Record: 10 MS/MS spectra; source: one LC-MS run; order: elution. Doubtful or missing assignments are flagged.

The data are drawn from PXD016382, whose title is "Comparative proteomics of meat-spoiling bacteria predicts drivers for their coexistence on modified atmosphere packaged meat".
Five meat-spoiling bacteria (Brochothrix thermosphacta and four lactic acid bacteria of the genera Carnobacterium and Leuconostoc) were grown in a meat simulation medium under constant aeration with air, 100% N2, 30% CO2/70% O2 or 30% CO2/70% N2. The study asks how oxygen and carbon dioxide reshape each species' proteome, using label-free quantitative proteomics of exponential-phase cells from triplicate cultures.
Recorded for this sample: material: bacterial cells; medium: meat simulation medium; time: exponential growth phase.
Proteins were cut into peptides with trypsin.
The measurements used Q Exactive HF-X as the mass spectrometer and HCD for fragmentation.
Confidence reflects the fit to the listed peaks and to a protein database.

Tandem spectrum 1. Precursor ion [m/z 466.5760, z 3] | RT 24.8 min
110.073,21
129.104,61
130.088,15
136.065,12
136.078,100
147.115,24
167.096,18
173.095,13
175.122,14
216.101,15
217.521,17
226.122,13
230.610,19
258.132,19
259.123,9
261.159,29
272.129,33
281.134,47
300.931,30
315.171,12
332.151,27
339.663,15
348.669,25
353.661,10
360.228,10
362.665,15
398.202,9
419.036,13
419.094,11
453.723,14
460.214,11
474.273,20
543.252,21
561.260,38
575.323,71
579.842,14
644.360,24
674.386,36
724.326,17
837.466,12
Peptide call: (+57.02)-HHQTYVTNVNK
Confidence: 60%
Lower-ranked matches: HH(+57.02)QTYVTNVNK, probability 5%; H(+57.02)HQTYVTNVNK, probability 5%; none of these, probability 30%
Neutral mass: 1396.706 Da
Peak identities for the leading candidate:
y1	147.12
y2	261.16
y3	360.23
y4	474.27
y5	575.32
y6	674.39
y7	837.47
b2	332.15
b3	460.21
b3^2+	230.61
b4	561.26
b4^2+	281.13
b5	724.33
b5^2+	362.67
y1-H2O	129.10
y1-NH3	130.09
b4-H2O	543.25
b4-H2O^2+	272.13
b5-H2O^2+	353.66
b7-H2O^2+	453.72
a1	167.10
int TN	216.10
int VTN	315.17
Imm-H	110.07
Imm-Y	136.08

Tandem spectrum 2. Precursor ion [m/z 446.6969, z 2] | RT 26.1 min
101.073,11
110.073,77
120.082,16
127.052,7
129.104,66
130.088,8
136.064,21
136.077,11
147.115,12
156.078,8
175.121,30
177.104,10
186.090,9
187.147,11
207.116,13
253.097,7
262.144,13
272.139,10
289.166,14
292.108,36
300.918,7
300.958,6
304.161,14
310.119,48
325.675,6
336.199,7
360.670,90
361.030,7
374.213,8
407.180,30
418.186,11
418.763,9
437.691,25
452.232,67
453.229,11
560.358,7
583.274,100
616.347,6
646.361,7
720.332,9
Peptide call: GDHMYNR
Confidence: 99%
Lower-ranked matches: nothing close
Modifications: none
Molecular formula: C36H53N13O12S
Monoisotopic mass: 891.3657 Da
Bond coverage: 6 of 6
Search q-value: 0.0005
Protein: Acetyltransferase (BTBSAS_190029, A0A1D2K5U5)
Neutral mass: 891.379 Da
Peak identities:
y1	175.12
y2	289.17
y3	452.23
y4	583.27
y5	720.33
y5^2+	360.67
y6^2+	418.19
b3	310.12
y2-NH3	272.14
b3-H2O	292.11
precursor-H2O^2+	437.69
int DH	253.10
Imm-H	110.07
Imm-Y	136.08

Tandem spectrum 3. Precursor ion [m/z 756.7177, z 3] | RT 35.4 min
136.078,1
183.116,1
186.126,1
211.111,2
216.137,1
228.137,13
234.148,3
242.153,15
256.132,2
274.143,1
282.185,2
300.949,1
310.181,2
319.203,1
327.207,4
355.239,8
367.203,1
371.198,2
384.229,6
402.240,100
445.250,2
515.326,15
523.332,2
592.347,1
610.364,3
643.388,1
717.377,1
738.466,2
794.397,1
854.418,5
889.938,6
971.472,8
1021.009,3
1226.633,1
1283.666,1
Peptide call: LNVYAGTEH(+57.02)PHAAQSPVEYK
Confidence: 20%
Lower-ranked matches: LNVYAGTEHPH(+57.02)AAQSPVEYK, probability 10%; none of these, probability 70%
Neutral mass: 2267.131 Da
Peak identities for the leading candidate:
y2	310.18
y11	1226.63
y15^2+	854.42
y16^2+	889.94
y17^2+	971.47
y18^2+	1021.01
b2	228.14
b3	327.21
b2-NH3	211.11
Imm-Y	136.08

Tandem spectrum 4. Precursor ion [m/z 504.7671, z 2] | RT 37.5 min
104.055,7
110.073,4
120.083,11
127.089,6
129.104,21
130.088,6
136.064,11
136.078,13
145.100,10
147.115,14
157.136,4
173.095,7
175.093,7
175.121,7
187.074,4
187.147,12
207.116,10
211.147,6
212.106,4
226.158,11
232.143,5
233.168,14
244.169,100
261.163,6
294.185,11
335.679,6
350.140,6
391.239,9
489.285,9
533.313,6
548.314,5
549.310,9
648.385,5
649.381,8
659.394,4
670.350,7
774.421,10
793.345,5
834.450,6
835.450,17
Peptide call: AYDAVSLGGR
Confidence: 85%
Lower-ranked matches: none of these, probability 15%
Modifications: none
Molecular formula: C43H69N13O15
Monoisotopic mass: 1007.5036 Da
Bond coverage: 5 of 9
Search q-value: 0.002
Neutral mass: 1007.520 Da
Peak identities:
y1	175.12
y2	232.14
y5	489.29
y7	659.39
y8	774.42
b3	350.14
a2	207.12
Imm-Y	136.08

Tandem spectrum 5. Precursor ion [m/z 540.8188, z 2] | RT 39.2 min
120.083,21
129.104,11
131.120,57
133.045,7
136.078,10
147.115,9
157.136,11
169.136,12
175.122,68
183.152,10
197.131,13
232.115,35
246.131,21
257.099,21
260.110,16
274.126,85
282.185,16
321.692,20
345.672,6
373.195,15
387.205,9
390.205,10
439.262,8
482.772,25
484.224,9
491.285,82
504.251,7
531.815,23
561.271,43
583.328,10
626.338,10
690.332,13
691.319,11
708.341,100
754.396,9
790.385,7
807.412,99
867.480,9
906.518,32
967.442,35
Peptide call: VPIEVRPDR
Confidence: 98%
Lower-ranked matches: nothing close
Modifications: none
Molecular formula: C47H81N15O14
Monoisotopic mass: 1079.6087 Da
Bond coverage: 5 of 8
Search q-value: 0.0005
Neutral mass: 1079.623 Da
Peak identities:
y1	175.12
y3	387.21
y5^2+	321.69
y8^2+	491.29
b2	197.13
b4	439.26
b8	906.52
y6-NH3	754.40
y7-NH3	867.48
y8-NH3^2+	482.77
a2	169.14
precursor-H2O^2+	531.82

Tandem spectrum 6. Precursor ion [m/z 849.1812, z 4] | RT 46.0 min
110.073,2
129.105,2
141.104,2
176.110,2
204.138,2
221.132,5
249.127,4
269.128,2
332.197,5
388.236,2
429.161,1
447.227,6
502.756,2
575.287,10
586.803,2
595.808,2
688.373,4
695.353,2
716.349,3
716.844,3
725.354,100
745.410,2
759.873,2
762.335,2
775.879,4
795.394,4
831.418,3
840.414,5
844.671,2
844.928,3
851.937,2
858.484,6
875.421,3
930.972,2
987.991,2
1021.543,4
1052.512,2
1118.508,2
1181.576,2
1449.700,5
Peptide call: APQQQNLHSVSVENGTLAEGSSYHLEIDAAAR picked at isotope +1
Confidence: 90%
Lower-ranked matches: nothing close
Modifications: none
Molecular formula: C143H226N44O52
Monoisotopic mass: 3391.6393 Da
Bond coverage: 11 of 31
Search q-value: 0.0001
Protein: Alanine--tRNA ligase (alaS, A0A1D2KAI1)
Neutral mass: 3392.696 Da (M+1 peak)
Peak identities:
y4	388.24
y8	858.48
y13^2+	695.35
y14^2+	759.87
y16^2+	851.94
y18^2+	930.97
y19^2+	987.99
y20^2+	1052.51
b9^2+	502.76
b11^2+	595.81
b15^2+	795.39
b11-H2O^2+	586.80
a2	141.10
precursor-NH3^4+	844.67
Imm-H	110.07
precursor-NH3^4+ isotope	844.93

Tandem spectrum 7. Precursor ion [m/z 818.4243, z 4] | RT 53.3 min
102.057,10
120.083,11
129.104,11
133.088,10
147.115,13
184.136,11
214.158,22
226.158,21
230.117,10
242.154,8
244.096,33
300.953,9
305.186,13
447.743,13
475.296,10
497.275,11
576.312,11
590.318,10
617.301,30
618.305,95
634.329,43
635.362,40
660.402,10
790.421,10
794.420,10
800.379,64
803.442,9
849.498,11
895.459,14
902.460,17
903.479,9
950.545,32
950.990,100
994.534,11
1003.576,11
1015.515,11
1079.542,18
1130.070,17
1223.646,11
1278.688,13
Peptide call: QIAMAHLFVTGAEPSESERPLAMGGVDAVSAK picked at isotope +1
Confidence: 90%
Lower-ranked matches: nothing close
Modifications: none
Molecular formula: C141H229N39O46S2
Monoisotopic mass: 3268.6220 Da
Bond coverage: 12 of 31
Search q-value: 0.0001
Protein: Nuclease SbcCD subunit D (sbcD, A0A2X0QUS5)
Neutral mass: 3269.668 Da (M+1 peak)
Peak identities:
y1	147.12
y3	305.19
y5	475.30
y6	590.32
y9	803.44
y16^2+	794.42
y18^2+	902.46
y19^2+	950.99
y19^3+	634.33
y20^2+	1015.52
y22^2+	1079.54
y23^2+	1130.07
b2	242.15
y1-H2O	129.10
b8-NH3	895.46
b8-H2O^2+	447.74
b9-NH3	994.53
b9-H2O^2+	497.28
b11-H2O^2+	576.31
b12-NH3	1223.65
a2	214.16
int TGA	230.12
Imm-E	102.06
Imm-F	120.08

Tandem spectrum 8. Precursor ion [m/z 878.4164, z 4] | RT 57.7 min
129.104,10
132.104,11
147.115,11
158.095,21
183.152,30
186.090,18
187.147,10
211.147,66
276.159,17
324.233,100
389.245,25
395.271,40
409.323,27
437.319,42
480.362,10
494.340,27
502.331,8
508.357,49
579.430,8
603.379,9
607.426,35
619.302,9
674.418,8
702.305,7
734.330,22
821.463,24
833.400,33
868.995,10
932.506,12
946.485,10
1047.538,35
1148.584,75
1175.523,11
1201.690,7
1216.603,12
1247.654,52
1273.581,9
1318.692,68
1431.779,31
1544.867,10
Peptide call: NADDDDIDGDLKDHLPDGIEGELTIVDDKDEI picked at isotope +1
Confidence: 90%
Lower-ranked matches: nothing close
Modifications: none
Molecular formula: C146H229N37O63
Monoisotopic mass: 3508.5853 Da
Bond coverage: 8 of 31
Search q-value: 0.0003
Protein: Probable DNA-directed RNA polymerase subunit delta (rpoE, A0A1D2LST6)
Neutral mass: 3509.636 Da (M+1 peak)
Peak identities:
y1	132.10
y5	619.30
y6	734.33
y7	833.40
y8	946.49
y9	1047.54
b2	186.09
b22^2+	1175.52
b24-H2O^2+	1273.58
a2	158.10

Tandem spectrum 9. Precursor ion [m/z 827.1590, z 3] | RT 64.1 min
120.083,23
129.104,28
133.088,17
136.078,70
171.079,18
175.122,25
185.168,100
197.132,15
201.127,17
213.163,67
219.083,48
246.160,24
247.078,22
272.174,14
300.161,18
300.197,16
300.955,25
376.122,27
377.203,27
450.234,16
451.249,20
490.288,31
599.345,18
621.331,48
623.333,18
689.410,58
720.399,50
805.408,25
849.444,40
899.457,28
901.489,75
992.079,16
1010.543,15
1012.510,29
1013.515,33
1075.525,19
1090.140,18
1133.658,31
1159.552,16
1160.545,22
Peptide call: IVSPVTGVLIKIEEVPDPVFAQK picked at isotope +1
Confidence: 60%
Lower-ranked matches: none of these, probability 40%
Neutral mass: 2478.455 Da (M+1 peak)
Peak identities:
y6	689.41
y8	901.49
y8^2+	451.25
y18^2+	992.08
y20^2+	1090.14
y21^2+	1133.66
b2	213.16
b3	300.20
y1-H2O	129.10
a2	185.17
Imm-F	120.08

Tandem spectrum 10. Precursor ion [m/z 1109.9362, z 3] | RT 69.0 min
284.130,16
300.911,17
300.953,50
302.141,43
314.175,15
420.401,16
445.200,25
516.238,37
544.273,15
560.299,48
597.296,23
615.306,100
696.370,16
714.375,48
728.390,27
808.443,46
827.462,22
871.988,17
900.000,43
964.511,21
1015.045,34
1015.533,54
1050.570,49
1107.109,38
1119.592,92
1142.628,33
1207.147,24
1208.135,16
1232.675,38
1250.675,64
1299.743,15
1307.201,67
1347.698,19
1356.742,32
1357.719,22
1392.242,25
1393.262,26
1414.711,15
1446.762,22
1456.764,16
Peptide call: VSDLEAVLSEALATEGPVVVDIPVDYRDNIK picked at isotope +1
Confidence: 99%
Lower-ranked matches: nothing close
Modifications: none
Molecular formula: C147H240N36O51
Monoisotopic mass: 3325.7293 Da
Bond coverage: 18 of 30
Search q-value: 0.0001
Protein: Acetolactate synthase AlsS (CNY62_11360, A0A1D2LI52)
Neutral mass: 3326.787 Da (M+1 peak)
Peak identities:
y6	808.44
y9	1119.59
y9^2+	560.30
y10	1232.68
y11	1347.70
y12	1446.76
y16^2+	900.00
y17^2+	964.51
y18^2+	1015.05
y19^2+	1050.57
y20^2+	1107.11
y21^2+	1142.63
y22^2+	1207.15
y23^2+	1250.68
y24^2+	1307.20
y25^2+	1356.74
y26^2+	1392.24
y27^2+	1456.76
b3	302.14
b5	544.27
b6	615.31
b7	714.38
b8	827.46
b3-H2O	284.13
b6-H2O	597.30
b7-H2O	696.37
int LEA	314.18
int SDLE	445.20